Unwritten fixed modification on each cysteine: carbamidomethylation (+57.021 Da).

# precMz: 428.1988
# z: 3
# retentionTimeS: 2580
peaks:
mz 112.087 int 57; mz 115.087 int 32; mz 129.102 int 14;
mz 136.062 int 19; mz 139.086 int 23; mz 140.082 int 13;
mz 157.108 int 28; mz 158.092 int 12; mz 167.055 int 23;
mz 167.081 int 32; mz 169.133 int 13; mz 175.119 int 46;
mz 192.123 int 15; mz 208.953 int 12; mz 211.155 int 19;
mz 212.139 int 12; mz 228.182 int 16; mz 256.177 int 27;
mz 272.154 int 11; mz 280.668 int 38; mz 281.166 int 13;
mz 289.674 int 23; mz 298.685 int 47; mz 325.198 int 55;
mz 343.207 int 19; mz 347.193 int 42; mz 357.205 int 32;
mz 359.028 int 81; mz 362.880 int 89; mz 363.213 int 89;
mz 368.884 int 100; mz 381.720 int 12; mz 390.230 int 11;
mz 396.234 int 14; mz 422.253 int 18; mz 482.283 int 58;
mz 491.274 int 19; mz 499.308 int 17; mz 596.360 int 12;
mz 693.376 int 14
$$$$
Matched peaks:
- 175.119: y1
- 499.308: y4
- 596.360: y5
- 298.685: y5 2+
- 256.177: b2
- 157.108: y1-H2O
- 158.092: y1-NH3
- 482.283: y4-NH3
- 381.720: y7-H3PO4 2+
- 325.198: b3-H3PO4
- 422.253: b4-H3PO4
- 228.182: a2
- 112.087: imm R-NH3
Proposed peptide: RVS(ph)PS(ph)PPRAR
Estimated confidence: confident
Runners-up: none close
Formula: C47H85N19O19P2; Calculated monoisotopic mass: 1281.5744 Da; Precursor mass error: +0.1 ppm; Matched intensity: 33%; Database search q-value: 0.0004; Measured neutral mass: 1281.575 Da

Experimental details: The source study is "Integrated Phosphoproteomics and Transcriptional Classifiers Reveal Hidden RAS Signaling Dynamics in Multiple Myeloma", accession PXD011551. The analysed material came from Homo sapiens. Experimental condition: health: multiple myeloma; strain: MM.1S; extract: phosphopeptide enrichment (Fe3+-IMAC). The proteins were cleaved with trypsin. The instrument was Q Exactive Plus, and the fragmentation method was HCD.